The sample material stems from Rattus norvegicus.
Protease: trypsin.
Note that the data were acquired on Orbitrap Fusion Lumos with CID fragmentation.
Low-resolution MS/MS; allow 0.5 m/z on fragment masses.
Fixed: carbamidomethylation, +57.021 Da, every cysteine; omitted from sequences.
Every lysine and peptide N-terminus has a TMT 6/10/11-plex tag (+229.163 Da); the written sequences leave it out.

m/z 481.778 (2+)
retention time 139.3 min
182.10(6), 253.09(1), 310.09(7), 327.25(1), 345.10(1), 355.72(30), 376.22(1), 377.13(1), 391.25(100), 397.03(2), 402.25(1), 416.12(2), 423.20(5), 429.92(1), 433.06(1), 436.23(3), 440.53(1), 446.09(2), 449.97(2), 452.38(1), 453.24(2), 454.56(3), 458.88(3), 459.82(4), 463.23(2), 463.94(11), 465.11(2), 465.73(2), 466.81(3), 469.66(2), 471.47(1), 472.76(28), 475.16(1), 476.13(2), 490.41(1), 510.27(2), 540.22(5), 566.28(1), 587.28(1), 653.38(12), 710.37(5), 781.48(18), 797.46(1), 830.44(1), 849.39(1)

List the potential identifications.
APAAIGAY
P(correct): 99%

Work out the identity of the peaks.
y(1) +Y 182.10
y(3) +GA 310.09
y(4) +I 423.20
b(4) 540.22
b(5) +I 653.38
b(6) +G 710.37
b(7) +A 781.48
prec-H2O++ 472.76

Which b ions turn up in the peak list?
b4, b5, b6 and b7.

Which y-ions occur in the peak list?
y1, y3 and y4.

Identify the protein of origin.
2-iminobutanoate/2-iminopropanoate deaminase (Rida, P52759), residues 14 to 21; number of other genes with the same peptide: 1.